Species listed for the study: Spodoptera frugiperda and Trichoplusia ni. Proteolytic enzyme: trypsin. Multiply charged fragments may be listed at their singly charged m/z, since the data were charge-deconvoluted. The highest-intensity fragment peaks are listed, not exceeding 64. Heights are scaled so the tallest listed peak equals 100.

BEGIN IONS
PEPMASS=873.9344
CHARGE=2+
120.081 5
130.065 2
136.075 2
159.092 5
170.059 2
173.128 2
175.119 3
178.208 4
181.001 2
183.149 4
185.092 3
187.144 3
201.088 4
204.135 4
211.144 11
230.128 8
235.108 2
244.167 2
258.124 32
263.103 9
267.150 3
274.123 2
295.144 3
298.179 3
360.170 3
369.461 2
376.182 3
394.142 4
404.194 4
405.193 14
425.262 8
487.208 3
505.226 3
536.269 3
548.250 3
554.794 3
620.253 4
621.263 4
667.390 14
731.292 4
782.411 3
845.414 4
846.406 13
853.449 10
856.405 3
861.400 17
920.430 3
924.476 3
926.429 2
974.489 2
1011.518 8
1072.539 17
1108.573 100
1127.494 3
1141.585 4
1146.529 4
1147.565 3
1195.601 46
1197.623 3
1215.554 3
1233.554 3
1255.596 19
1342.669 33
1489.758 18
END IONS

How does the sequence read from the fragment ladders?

The precursor appears at m/z 873.9344 with charge 2+; its neutral mass is 1745.854 Da.

Reading from the C-terminal end, the y series starts at water plus a proton (19.018):
y1 175.119: +156.101 = R
y3 425.262: +250.143 = a mass that would fit H + L/I
y5 667.390: +242.128 = a mass that would fit E + L/I, or K + N
y6 782.411: +115.021 = D
y7 853.449: +71.038 = A
y8 924.476: +71.027 = A
y9 1011.518: +87.042 = S
y10 1108.573: +97.055 = P
y11 1195.601: +87.028 = S
y12 1342.669: +147.068 = F
Delta (MH+ - last y): 404.19 = a gap of unknown composition

b series, N-terminal residue first, counted from a proton (1.007):
b2 258.124: +257.117 = a mass that would fit A + W, or E + Q
b3 405.193: +147.069 = F

Putting the steps together: <gap 257.117>FFSPSAAD<gap 242.128><gap 250.143>R. This is not a full sequence.

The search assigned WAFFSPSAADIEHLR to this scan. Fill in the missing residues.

- WA: calculated 257.116, observed 257.117
- IE: calculated 242.127, observed 242.128
- HL: calculated 250.143, observed 250.143
Peptide mass: 1745.853 Da (calculated).

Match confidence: high, 99%
Labelled peaks: F immonium at 120.08; W immonium at 159.09; y1+ at 175.12; internal-SP at 185.09; a2+ at 230.13; internal-FS at 235.11; b2+ at 258.12; internal-FF-CO at 267.15; internal-FF at 295.14; b3+ at 405.19; y3+ at 425.26; y10++ at 554.79; y5+ at 667.39; y6+ at 782.41; y7+ at 853.45; y8+ at 924.48; y9+ at 1011.52; y10+ at 1108.57; y11+ at 1195.60; y12+ at 1342.67; y13+ at 1489.76